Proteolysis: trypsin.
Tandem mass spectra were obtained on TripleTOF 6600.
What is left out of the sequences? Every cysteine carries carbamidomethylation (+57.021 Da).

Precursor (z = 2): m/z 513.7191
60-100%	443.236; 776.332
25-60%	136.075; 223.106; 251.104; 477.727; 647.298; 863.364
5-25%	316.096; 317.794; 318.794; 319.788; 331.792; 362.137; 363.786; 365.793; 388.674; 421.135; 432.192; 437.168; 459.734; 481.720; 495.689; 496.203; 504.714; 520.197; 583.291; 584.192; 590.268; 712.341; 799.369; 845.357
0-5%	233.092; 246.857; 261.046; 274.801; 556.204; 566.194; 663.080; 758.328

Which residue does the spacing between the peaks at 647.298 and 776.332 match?
The match is glutamate (E): gap 129.034, residue mass 129.043.

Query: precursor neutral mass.
In daltons, 1025.424, from (m/z − 1.00728) × 2.

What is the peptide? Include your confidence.
1. YSEGM(+15.99)PGNR 99%

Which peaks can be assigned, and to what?
443.236 → y4
776.332 → y7
647.298 → y6
136.075 → immonium Y
863.364 → y8
251.104 → b2
223.106 → a2
584.192 → b5
504.714 → p-H2O++
799.369 → y8-CH4SO
362.137 → b3-H2O
481.720 → p-CH4SO++
712.341 → y7-CH4SO
388.674 → y7++
432.192 → y8++
590.268 → y5
845.357 → y8-H2O
437.168 → b4
758.328 → y7-H2O
233.092 → b2-H2O
556.204 → a5
566.194 → b5-H2O

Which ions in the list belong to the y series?
y4, y5, y6, y7 and y8.

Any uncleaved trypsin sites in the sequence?
Count: 0.